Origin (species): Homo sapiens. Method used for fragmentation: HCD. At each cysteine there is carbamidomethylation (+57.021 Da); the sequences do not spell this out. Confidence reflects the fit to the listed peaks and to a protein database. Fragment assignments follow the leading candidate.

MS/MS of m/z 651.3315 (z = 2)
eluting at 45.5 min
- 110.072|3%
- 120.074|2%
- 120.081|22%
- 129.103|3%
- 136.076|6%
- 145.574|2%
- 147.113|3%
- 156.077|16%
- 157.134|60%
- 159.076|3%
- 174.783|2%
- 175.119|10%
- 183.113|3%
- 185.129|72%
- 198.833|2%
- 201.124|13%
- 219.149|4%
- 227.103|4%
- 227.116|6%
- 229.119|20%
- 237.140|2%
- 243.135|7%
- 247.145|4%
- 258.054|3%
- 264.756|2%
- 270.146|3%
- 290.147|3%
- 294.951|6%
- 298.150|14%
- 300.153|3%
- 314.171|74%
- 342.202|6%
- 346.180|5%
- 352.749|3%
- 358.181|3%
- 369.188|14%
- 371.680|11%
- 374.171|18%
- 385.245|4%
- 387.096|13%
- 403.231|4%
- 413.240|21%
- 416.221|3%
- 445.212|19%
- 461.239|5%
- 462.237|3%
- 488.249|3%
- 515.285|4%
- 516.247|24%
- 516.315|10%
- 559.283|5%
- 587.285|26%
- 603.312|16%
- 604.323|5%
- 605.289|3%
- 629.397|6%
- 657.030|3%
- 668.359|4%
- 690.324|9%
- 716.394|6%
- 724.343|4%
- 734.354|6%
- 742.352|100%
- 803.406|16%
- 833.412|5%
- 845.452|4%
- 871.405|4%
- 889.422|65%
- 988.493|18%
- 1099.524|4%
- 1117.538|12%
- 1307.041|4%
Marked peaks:
156.08 → y1
227.12 → y2
298.15 → y3
369.19 → y4
742.35 → y7
371.68 → y7^2
889.42 → y8
445.21 → y8^2
988.49 → y9
1117.54 → y10
185.13 → b2
314.17 → b3
413.24 → b4
724.34 → y7-H2O
871.41 → y8-H2O
1099.52 → y10-H2O
157.13 → a2
385.25 → a4
201.12 → internal-EV-CO
219.15 → internal-VF-CO
227.10 → internal-PE
229.12 → internal-EV
243.14 → internal-LE
247.15 → internal-VF
342.20 → internal-LEV
374.17 → internal-FPE
516.25 → internal-PEFAA
587.29 → internal-PEFAAA
110.07 → imm H
120.08 → imm F
Possible sequences:
  ALEVFPEFAAAH | almost certain, 99%
Molecular formula: C62H88N14O17; Calculated mass: 1300.6452 Da; Precursor mass error: +2.5 ppm; Share of listed intensity explained: 76%; Bonds covered: 8 of 11; Source protein: UDP-N-acetylglucosamine--peptide N-acetylglucosaminyltransferase 110 kDa subunit (OGT, O15294); Measured neutral mass: 1300.648 Da